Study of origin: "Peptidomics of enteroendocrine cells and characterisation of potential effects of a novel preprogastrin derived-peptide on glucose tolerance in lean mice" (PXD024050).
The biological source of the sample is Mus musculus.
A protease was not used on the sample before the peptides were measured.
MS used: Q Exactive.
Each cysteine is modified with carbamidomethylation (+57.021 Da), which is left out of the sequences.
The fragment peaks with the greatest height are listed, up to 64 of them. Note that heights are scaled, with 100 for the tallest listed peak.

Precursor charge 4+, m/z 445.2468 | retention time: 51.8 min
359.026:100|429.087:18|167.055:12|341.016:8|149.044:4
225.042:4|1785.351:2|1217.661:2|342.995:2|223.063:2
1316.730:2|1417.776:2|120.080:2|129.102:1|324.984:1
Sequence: VNFTVDQIRAIMDKK 60%
Precursor neutral mass: 1776.958 Da
Fragment matches:
359.026:100 ?|429.087:18 ?|167.055:12 ?|341.016:8 ?|149.044:4 ?
225.042:4 ?|1785.351:2 ?|1217.661:2 y10|342.995:2 ?|223.063:2 ?
1316.730:2 y11|1417.776:2 y12|120.080:2 immonium F|129.102:1 y1-H2O|324.984:1 ?